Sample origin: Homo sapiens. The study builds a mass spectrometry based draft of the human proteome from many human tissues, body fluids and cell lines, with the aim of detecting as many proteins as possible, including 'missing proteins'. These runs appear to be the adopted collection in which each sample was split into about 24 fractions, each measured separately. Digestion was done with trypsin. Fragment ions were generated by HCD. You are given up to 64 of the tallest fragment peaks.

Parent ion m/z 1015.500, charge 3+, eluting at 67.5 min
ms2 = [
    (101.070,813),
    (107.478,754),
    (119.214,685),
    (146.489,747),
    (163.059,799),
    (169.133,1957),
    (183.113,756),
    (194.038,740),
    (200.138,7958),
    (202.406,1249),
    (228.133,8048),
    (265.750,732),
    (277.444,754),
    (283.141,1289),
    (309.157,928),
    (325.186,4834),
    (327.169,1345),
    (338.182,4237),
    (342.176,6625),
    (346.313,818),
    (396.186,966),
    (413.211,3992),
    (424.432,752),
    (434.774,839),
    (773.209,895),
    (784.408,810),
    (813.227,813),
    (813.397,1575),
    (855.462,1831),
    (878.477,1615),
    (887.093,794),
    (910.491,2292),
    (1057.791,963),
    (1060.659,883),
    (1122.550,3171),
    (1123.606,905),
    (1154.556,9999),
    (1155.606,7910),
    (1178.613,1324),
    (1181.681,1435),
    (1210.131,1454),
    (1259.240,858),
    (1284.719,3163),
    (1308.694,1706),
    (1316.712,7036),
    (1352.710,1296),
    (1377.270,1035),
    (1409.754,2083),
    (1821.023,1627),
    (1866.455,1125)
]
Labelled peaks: imm(Q) 101.07; a2+ 200.14; b2+ 228.13; int. NAP 283.14; int. PVQ 325.19; y2+ 338.18; b3+ 342.18; b4-NH3+ 396.19; b4+ 413.21; y6+ 784.41; b20-NH3++ 1122.55; y19++ 1154.56
Likeliest peptide: NLNAPVQPFEDPEHM(+15.99)KNVIALAFDYR - weak, 60%
Observed mass: 3043.478 Da